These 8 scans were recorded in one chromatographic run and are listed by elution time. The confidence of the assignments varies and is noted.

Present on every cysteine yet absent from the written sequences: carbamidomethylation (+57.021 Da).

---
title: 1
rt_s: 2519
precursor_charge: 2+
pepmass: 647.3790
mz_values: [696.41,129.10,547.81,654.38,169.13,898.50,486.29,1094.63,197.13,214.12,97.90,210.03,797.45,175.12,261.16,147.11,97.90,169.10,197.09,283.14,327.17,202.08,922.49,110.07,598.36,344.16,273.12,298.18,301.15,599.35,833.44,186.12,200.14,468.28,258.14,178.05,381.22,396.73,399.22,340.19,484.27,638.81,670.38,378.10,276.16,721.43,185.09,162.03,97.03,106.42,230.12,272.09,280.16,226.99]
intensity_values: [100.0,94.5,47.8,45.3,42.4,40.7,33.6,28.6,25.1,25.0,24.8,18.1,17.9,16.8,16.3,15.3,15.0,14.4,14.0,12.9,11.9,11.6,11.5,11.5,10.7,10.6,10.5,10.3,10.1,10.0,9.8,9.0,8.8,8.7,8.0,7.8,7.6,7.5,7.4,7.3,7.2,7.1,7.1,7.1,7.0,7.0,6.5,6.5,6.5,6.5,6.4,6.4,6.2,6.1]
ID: KAPVTTPPLQNK
Estimated confidence: very high
Runners-up: nothing close
Ions assigned:
696.41	y6
129.10	y1-H2O
547.81	y10++
898.50	y8
1094.63	y10
797.45	y7
261.16	y2
147.11	y1
598.36	b6
298.18	int. PVT
599.35	y5
200.14	b2
396.73	b8++
399.22	int. PVTT
340.19	y6-NH3++
280.16	b3-NH3

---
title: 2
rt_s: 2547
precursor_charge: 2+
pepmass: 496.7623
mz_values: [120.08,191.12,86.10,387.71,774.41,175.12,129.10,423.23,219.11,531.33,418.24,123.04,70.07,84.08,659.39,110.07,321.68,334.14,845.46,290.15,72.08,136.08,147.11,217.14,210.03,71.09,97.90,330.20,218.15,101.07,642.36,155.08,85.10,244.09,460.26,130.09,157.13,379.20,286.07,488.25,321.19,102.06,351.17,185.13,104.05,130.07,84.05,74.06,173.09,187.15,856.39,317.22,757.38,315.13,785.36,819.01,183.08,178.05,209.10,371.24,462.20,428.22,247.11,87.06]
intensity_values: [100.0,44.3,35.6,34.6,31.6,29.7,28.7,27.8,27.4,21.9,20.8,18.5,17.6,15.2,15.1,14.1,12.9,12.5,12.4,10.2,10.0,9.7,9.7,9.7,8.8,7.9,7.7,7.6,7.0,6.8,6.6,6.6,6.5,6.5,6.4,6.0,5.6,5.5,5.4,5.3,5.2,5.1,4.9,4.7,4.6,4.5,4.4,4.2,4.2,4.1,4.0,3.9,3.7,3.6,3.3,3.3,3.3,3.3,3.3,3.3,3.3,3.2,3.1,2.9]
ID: FADQLKDR
Estimated confidence: very high
Runners-up: nothing close
Ions assigned:
120.08	Imm-F
191.12	a2
86.10	Imm-L/I
387.71	y6++
774.41	y6
175.12	y1
423.23	y7++
219.11	b2
531.33	y4
418.24	y3
84.08	Imm-K-NH3
659.39	y5
321.68	y5-NH3++
334.14	b3
845.46	y7
290.15	y2
330.20	y5++
101.07	Imm-Q
642.36	y5-NH3
244.09	int. DQ
379.20	y6-NH3++
488.25	parent-NH3++
321.19	y5-H2O++
84.05	Imm-Q-NH3
315.13	int. ADQ
462.20	b4
428.22	int. ADQL

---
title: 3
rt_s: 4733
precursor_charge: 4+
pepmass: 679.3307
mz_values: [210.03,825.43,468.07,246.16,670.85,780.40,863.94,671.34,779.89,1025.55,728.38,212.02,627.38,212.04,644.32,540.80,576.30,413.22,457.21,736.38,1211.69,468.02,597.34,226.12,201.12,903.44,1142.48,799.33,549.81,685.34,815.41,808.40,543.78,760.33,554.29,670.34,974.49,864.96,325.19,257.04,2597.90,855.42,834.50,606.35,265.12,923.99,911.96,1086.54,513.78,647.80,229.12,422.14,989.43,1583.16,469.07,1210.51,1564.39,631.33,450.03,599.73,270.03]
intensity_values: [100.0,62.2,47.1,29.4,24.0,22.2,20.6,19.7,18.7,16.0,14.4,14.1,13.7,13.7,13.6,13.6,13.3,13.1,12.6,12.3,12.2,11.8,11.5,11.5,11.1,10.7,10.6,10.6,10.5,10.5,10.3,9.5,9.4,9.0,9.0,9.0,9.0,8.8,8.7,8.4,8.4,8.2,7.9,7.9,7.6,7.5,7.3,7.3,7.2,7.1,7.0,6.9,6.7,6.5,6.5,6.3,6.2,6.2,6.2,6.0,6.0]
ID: VEKEMGAQDPASIAANQAGKEEVDAR
Estimated confidence: high
Runners-up: nothing close
Ions assigned:
246.16	y2
780.40	y15++ M+1
863.94	y17++
779.89	y15++
644.32	y12++
576.30	y17+++
736.38	y14++
201.12	a2
903.44	y8
815.41	y16++
974.49	y9
855.42	y17-NH3++
229.12	b2

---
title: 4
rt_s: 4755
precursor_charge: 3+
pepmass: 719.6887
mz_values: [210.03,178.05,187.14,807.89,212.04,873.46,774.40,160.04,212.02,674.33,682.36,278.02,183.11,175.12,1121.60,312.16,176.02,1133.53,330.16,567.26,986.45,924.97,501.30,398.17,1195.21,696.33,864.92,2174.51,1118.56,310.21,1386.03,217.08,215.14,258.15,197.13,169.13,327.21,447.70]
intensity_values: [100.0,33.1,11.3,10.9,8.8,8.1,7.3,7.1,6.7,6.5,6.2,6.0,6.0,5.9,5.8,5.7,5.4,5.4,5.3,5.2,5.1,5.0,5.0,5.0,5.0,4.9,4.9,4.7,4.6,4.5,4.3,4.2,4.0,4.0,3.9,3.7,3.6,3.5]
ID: ISEVNPADNVNMVDASPKEK
Estimated confidence: high
Runners-up: nothing close
Ions assigned:
807.89	y15++
873.46	y8
774.40	y7
183.11	b2-H2O
312.16	b3-H2O
330.16	b3
501.30	y4
864.92	y16++
1118.56	y10
258.15	y2-H2O

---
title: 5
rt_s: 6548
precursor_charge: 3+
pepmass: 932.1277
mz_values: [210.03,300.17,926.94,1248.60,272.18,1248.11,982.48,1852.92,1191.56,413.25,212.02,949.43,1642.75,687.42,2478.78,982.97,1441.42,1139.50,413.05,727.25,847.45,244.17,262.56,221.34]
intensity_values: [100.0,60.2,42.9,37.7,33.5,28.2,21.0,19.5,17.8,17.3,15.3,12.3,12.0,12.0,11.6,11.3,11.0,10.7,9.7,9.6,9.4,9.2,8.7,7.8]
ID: LWLANSEQPIESNCNTSYAALREK
Estimated confidence: low
Runners-up: nothing close
Ions assigned:
300.17	b2
926.94	y16++
272.18	a2
1248.11	y22++
982.48	y17-NH3++
1852.92	y16
1191.56	y21++
413.25	b3
1642.75	b14
687.42	y6

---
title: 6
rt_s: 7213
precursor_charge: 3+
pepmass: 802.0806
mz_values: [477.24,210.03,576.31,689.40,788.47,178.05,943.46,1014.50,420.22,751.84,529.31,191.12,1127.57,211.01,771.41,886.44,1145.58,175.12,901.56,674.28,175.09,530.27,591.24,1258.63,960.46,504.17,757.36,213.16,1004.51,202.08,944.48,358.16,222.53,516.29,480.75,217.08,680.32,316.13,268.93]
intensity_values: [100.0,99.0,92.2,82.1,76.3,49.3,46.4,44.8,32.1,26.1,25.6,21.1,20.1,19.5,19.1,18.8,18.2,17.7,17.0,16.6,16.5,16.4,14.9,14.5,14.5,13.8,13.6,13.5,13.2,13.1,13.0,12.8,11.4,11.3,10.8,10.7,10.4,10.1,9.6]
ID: AFPNDYKTIQVLAGDGNAPGSIR
Estimated confidence: high
Runners-up: nothing close
Ions assigned:
943.46	y10
1014.50	y11
529.31	y5
191.12	a2
771.41	y8
886.44	y9
175.12	y1
Probably mixed in: AMDDAGLQKSQIDEIVLVGGSTR, 3+, precursor 801.74. Ions: y4 420.22, y5 477.24, y6 576.31, y8 788.47

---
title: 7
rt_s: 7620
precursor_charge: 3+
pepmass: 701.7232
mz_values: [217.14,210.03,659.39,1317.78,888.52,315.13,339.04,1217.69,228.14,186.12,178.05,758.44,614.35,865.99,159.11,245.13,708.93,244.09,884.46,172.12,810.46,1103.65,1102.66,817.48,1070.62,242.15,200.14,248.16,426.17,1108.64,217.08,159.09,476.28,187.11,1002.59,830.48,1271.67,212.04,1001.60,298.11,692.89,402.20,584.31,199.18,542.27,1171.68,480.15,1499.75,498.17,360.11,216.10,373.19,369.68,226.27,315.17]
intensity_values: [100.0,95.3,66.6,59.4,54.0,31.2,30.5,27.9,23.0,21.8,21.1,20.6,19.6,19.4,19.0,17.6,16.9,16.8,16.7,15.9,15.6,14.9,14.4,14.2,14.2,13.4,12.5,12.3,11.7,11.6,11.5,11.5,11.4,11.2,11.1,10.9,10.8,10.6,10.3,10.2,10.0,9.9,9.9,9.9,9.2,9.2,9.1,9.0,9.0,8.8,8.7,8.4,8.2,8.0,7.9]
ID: MLQADQVPLAEKTAVLFTK
Estimated confidence: high
Runners-up: nothing close
Ions assigned:
217.14	a2
659.39	y12++
1317.78	y12
315.13	int. QAD
865.99	y16++
245.13	b2
708.93	y13++
248.16	y2
830.48	y15++
373.19	b3
Probably mixed in: GKDTIADIITSIR, 2+, precursor 701.90. Ions: b2 186.12, b4 402.20, y4 476.28, y7 817.48, y8 888.52, y9 1001.60, y10 1102.66

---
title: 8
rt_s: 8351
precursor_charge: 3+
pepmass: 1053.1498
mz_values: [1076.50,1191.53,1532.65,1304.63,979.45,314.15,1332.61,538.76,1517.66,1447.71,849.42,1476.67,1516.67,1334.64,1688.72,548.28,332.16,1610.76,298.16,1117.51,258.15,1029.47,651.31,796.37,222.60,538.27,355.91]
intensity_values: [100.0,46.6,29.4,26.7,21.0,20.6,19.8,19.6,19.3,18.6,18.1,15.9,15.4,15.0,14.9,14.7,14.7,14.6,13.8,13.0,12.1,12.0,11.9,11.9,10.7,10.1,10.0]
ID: MSLWYEHLGMLDETFLDPSSQECIQK
Estimated confidence: high
Runners-up: nothing close
Ions assigned:
1076.50	y9
1191.53	y10
1304.63	y11
979.45	y8
314.15	b3-H2O
538.76	y9++
1476.67	b12
548.28	y4
332.16	b3
1117.51	b9
258.15	y2-NH3

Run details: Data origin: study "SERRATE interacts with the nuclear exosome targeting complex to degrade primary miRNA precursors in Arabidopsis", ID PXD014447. The sample comes from Arabidopsis thaliana. Proteolysis: trypsin. The experiment used Q Exactive as its mass spectrometer.